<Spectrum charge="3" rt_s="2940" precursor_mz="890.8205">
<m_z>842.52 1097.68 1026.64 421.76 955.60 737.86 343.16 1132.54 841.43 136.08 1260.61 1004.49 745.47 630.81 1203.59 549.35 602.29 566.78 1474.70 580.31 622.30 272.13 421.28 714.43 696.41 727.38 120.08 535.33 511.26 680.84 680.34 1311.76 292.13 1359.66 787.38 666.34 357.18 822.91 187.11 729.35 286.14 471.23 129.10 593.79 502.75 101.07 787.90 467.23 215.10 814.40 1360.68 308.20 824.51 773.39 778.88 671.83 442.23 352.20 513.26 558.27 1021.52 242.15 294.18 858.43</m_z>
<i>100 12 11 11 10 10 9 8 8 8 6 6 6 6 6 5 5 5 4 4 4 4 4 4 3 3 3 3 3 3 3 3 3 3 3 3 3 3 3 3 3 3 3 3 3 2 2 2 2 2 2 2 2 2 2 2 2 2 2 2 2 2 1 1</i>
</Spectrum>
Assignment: TIHDLFNYQAGVDVAAIPPLLQFK [firm]
Modified residues: none; Molecular formula: C126H192N30O34; Theoretical neutral mass: 2669.4217 Da; Explained intensity: 92%; Precursor neutral mass: 2669.440 Da; Order not fixed by the main ion series: T1-H3, P19-L20, L21-Q22, F23-K24
Peak labels: imm(Q) = 101.07, imm(F) = 120.08, y1-H2O = 129.10, imm(Y) = 136.08, internal-VD-CO = 187.11, internal-VD = 215.10, internal-LQ = 242.15, internal-GVD = 272.13, internal-DVA = 286.14, internal-YQ = 292.13, y2 = 294.18, internal-IPP = 308.20, internal-AGVD = 343.16, b3 = 352.20, internal-DVAA = 357.18, internal-IPPL = 421.28, y7++ = 421.76, b4 = 467.23, b8++ = 502.75, y4 = 535.33, y10++ = 549.35, b9-NH3++ = 558.27, b9++ = 566.78, b5 = 580.31, b10-NH3++ = 593.79, b10++ = 602.29, b11-NH3++ = 622.30, b11++ = 630.81, b12-NH3++ = 671.83, b12++ = 680.34, b12++ 13C = 680.84, internal-PPLLQF = 696.41, b6 = 727.38, b13-NH3++ = 729.35, b13++ = 737.86, y6 = 745.47, b14-NH3++ = 778.88, b14++ = 787.38, b15-NH3++ = 814.40, b15++ = 822.91, b7 = 841.43, y7 = 842.52, b16++ = 858.43, y8 = 955.60, b8 = 1004.49, y9 = 1026.64, y10 = 1097.68, b9 = 1132.54, b10 = 1203.59, b11 = 1260.61, y12 = 1311.76, b13 = 1474.70

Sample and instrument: The sample: material: cells; genotype: wild type; treatment: electron donor: methanol; dose: 20 mM; medium: sulfate basal medium with cobalt and vitamin B12; time: mid-exponential phase. Proteins were cut into peptides with trypsin. How were the spectra acquired? On Orbitrap Exploris 480, using HCD.